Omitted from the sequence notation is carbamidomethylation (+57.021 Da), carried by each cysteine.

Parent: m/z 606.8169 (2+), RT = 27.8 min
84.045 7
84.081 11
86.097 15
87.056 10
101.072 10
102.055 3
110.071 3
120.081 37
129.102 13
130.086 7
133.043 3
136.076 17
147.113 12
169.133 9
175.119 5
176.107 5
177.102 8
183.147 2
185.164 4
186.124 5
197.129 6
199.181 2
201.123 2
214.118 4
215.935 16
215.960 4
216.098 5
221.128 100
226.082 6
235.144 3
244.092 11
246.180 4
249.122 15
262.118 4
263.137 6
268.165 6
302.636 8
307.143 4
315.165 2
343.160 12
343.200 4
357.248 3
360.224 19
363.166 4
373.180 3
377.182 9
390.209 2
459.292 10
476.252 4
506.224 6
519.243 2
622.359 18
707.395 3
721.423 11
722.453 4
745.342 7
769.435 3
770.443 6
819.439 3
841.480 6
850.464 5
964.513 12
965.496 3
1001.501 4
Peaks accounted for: 147.113 y1; 246.180 y2; 360.224 y3; 459.292 y4; 622.359 y5; 721.423 y6; 850.464 y7; 964.513 y8; 249.122 b2; 363.166 b3; 129.102 y1-18; 130.086 y1-17; 343.200 y3-17; 221.128 a2; 186.124 internal-VN-28; 214.118 internal-VN; 216.098 internal-NE-28; 226.082 internal-NE-18; 235.144 internal-VY-28; 244.092 internal-NE; 262.118 internal-FN; 263.137 internal-VY; 343.160 internal-NEV; 377.182 internal-YVN; 476.252 internal-VYVN; 506.224 internal-NEVY; 84.045 imm E-18; 84.081 imm K-17; 87.056 imm N; 102.055 imm E; 120.081 imm F; 136.076 imm Y
ID: TFNEVYVNVK (secure)
Monoisotopic mass: 1211.6186 Da | Explained intensity: 70% | Backbone bonds with an ion: 8 of 9 | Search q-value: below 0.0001 | Precursor neutral mass: 1211.619 Da

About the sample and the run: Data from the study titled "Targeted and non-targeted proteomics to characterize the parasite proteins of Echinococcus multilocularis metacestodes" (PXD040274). Source organism: Echinococcus multilocularis. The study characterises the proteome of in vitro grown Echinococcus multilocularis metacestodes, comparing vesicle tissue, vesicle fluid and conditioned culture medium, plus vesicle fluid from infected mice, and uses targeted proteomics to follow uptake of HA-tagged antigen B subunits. The sample: material: metacestode vesicle tissue; method: nanoLC C18, Q Exactive, data-dependent label-free. Digested with trypsin. Fragmented using HCD.